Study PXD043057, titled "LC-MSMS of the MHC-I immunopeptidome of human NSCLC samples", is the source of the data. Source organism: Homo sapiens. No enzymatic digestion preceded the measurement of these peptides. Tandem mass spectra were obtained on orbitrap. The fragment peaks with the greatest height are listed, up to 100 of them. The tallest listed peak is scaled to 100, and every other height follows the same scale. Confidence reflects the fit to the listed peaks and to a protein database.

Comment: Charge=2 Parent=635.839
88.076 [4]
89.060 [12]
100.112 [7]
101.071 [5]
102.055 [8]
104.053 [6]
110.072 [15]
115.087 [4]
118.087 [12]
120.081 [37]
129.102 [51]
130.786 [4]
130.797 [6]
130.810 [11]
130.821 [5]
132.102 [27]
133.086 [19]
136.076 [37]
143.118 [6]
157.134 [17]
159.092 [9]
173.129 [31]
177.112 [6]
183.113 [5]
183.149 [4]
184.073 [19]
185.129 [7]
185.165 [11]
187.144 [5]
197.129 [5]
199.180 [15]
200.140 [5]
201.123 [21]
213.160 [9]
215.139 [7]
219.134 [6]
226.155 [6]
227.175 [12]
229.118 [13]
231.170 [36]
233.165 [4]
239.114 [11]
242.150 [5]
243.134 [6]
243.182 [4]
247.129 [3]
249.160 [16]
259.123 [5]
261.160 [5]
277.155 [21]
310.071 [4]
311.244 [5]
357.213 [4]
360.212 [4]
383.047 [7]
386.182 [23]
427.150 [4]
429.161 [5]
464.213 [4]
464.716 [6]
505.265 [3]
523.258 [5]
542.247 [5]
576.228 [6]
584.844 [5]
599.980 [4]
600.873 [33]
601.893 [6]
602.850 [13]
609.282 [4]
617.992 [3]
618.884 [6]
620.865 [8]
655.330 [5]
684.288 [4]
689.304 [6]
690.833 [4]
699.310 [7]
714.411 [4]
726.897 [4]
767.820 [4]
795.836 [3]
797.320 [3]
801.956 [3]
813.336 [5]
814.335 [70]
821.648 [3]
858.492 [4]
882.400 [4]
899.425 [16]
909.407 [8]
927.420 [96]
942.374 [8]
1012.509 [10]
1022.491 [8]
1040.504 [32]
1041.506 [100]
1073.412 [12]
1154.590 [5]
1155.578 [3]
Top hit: THFPSEDILLV - very strong
Elemental formula: C59H91N13O18; Bond coverage: 7 of 10; Organism: Homo sapiens; Measured neutral mass: 1269.663 Da; Order taken from the database: T1-H2, P4-E6
Identified fragments: imm. E = 102.055, imm. H = 110.072, y_1 = 118.087, imm. F = 120.081, y_2-H2O = 213.160, y_2 = 231.170, b_2 = 239.114, b_3 = 386.182, int(PSED) = 429.161, b_8^2+ = 464.213, int(PSEDI) = 542.247, int(PSEDIL) = 655.330, b_6 = 699.310, b_7 = 814.335, a_8 = 899.425, b_8-H2O = 909.407, b_8 = 927.420, a_9 = 1012.509, b_9-H2O = 1022.491, b_9 = 1040.504